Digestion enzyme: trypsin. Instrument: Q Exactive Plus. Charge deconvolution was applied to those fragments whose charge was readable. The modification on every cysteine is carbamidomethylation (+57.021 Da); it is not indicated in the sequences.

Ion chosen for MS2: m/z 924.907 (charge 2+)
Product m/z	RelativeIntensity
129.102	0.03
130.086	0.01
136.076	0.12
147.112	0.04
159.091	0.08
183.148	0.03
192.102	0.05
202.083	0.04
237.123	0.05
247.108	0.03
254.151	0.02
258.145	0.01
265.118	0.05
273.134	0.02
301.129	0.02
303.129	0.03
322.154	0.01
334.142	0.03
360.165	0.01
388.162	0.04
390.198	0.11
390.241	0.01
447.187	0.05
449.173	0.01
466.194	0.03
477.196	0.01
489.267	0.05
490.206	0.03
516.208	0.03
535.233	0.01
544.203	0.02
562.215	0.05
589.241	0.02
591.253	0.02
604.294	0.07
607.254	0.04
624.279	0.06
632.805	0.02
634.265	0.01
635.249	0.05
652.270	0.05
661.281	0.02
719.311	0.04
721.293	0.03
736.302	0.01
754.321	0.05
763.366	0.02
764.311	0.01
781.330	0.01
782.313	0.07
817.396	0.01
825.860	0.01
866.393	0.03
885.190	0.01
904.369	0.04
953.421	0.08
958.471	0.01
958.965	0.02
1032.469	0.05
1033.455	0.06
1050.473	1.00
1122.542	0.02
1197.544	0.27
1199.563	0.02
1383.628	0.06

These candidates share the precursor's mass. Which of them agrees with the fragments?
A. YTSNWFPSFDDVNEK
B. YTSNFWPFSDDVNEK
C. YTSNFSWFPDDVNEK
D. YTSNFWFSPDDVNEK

A, that is, YTSNWFPSFDDVNEK. The matched b and y ions number 12 for A, 10 for B, 9 for C and 10 for D.

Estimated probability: 99%
Ion assignments:
147.112 y1
390.198 y3
489.267 y4
604.294 y5
866.393 y7
953.421 y8
1050.473 y9
1197.544 y10
1383.628 y11
265.118 b2
466.194 b4
652.270 b5
129.102 y1-H2O
130.086 y1-NH3
258.145 y2-H2O
1032.469 y9-H2O
1033.455 y9-NH3
247.108 b2-H2O
334.142 b3-H2O
634.265 b5-H2O
635.249 b5-NH3
781.330 b6-H2O
782.313 b6-NH3
237.123 a2
624.279 a5
202.083 internal-SN
273.134 internal-NW-CO
301.129 internal-NW
303.129 internal-TSN
388.162 internal-SNW
447.187 internal-PSFD
477.196 internal-FDDV
535.233 internal-SNWF
562.215 internal-PSFDD
661.281 internal-PSFDDV
136.076 immonium Y
159.091 immonium W